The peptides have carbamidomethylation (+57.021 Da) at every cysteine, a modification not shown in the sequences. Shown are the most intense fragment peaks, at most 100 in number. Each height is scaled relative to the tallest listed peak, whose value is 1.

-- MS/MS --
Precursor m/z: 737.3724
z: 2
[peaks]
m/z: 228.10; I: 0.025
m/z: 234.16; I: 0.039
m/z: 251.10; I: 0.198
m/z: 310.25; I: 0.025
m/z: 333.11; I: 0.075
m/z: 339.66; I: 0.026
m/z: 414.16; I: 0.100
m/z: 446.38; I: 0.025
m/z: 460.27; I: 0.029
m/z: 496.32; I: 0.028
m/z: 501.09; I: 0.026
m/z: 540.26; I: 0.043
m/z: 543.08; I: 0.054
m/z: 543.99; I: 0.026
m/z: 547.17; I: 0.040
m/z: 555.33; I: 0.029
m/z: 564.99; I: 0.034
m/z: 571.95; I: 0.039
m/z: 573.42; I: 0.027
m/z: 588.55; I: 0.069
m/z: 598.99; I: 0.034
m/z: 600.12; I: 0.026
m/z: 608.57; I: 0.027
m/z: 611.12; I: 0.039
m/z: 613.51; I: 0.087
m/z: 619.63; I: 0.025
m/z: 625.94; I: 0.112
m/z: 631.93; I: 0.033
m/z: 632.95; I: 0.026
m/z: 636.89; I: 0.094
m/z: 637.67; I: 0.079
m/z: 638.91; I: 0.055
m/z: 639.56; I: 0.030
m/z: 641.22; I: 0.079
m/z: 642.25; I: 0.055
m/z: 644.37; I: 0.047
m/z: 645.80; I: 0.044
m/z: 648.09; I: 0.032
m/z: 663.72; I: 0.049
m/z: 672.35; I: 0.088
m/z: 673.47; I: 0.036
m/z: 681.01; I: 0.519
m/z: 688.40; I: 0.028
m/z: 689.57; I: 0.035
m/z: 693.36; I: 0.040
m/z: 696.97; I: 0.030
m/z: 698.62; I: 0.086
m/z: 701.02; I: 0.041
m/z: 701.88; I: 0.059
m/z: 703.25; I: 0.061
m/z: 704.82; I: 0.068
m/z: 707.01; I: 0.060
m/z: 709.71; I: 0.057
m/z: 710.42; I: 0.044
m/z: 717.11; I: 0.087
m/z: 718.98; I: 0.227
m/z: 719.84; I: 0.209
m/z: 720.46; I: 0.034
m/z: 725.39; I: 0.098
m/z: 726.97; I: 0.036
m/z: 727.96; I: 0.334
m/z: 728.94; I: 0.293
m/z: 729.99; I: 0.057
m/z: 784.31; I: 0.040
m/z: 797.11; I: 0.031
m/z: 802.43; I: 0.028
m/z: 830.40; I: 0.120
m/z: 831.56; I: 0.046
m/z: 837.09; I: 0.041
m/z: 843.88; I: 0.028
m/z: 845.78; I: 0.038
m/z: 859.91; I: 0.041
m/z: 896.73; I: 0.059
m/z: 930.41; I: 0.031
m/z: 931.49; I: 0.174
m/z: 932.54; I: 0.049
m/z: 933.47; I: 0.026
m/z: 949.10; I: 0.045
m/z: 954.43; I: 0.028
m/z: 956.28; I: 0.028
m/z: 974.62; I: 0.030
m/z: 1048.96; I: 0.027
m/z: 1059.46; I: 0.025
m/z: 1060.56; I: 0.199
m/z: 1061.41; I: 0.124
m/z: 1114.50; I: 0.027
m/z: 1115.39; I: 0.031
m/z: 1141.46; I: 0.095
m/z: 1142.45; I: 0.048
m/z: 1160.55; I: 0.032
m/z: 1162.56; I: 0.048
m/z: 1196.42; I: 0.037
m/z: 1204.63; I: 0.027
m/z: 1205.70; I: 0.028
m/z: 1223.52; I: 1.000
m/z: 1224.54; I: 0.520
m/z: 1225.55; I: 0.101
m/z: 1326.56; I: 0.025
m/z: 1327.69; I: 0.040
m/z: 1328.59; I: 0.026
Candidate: IHYETTGPELWK (confidence 65%) or IHYETTGPEIWK (confidence 30%)
Marked peaks, assuming the first: 251.10 = b2; 333.11 = y2; 414.16 = b3; 644.37 = b5; 672.35 = y5; 673.47 = y5 13C; 681.01 = y11++; 727.96 = parent-H2O++; 784.31 = b7-H2O; 802.43 = b7; 830.40 = y7; 831.56 = y7 13C; 931.49 = y8; 932.54 = y8 13C; 1060.56 = y9; 1061.41 = y9 13C; 1141.46 = b10; 1142.45 = b10 13C; 1223.52 = y10; 1224.54 = y10 13C; 1327.69 = b11; 1328.59 = b11 13C

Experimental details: The analysed material came from Ceratopteris richardii. Sample conditions: run type: fraction series; material: frond extract; extract: native extract, size exclusion chromatography. For digestion, trypsin was used. Acquisition was done on Orbitrap Fusion. Fragment tolerance: 0.5 m/z.